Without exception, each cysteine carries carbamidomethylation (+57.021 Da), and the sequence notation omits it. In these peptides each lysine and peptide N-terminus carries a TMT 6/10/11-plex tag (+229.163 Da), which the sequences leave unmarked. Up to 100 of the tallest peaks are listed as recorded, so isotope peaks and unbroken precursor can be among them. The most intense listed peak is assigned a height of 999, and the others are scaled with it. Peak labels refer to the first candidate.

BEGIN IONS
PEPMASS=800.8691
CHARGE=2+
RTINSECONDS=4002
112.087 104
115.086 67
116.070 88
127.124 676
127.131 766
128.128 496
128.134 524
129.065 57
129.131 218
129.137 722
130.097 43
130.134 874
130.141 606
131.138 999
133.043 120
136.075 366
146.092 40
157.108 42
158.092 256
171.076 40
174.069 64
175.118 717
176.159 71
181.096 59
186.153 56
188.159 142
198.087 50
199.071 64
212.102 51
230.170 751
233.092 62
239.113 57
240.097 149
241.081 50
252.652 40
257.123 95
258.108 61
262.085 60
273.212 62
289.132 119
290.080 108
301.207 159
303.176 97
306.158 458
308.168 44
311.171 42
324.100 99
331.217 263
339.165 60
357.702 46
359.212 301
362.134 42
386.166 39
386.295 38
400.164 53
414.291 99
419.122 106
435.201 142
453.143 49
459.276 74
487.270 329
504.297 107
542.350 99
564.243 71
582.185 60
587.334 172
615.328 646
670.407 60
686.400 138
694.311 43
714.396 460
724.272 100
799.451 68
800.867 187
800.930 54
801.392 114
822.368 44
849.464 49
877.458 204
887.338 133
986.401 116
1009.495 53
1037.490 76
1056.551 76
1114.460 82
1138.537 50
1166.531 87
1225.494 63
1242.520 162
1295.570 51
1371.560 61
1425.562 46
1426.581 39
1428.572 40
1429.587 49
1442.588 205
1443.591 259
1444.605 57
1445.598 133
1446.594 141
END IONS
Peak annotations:
mz,ion
131.138,reporter
130.134,reporter
127.131,reporter
230.170,tag ion
129.137,reporter
175.118,y1
127.124,reporter
615.328,b3
130.141,reporter
128.134,reporter
128.128,reporter
714.396,b4
306.158,y2
136.075,immonium Y
487.270,b2
359.212,b1
331.217,a1
158.092,y1-NH3
129.131,reporter
877.458,b5
800.867,p^2
587.334,a3
1242.520,y9
435.201,y3
686.400,a4
887.338,y6
133.043,immonium C(cam)
289.132,y2-NH3
986.401,y7
290.080,int. CE
419.122,int. CEE
112.087,immonium R-NH3
724.272,y5
324.100,int. YC
257.123,int. QQ
1166.531,b7
1114.460,y8
1037.490,b6
459.276,a2
564.243,y4
1225.494,y9-NH3
582.185,int. YCEE
262.085,int. CE-CO
1009.495,a6
1295.570,b8
1138.537,a7
453.143,int. YCE
849.464,a5
157.108,y1-H2O
Possible peptides:
  EQQVYCEEMR, probability 99%
Mods: only the fixed ones; Calculated monoisotopic mass: 1599.7224 Da; Explained intensity: 78%; Bond coverage: 9 of 9; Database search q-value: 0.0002; Protein match: Mitofusin-2 (MFN2, O95140); Protein positions: 385-394
Further peaks fit a co-eluting peptide: ALQQEQEIEQR/2 at m/z 800.93, with y2 303.176, b2 414.291, b3 542.350, b4 670.407, b5 799.451, b7 1056.551

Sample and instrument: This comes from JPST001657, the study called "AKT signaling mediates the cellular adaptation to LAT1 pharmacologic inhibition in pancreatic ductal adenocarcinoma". Sample: Homo sapiens. Sample details: strain: MIA PaCa-2; material: cells. The protease here was trypsin. Instrument: Q Exactive.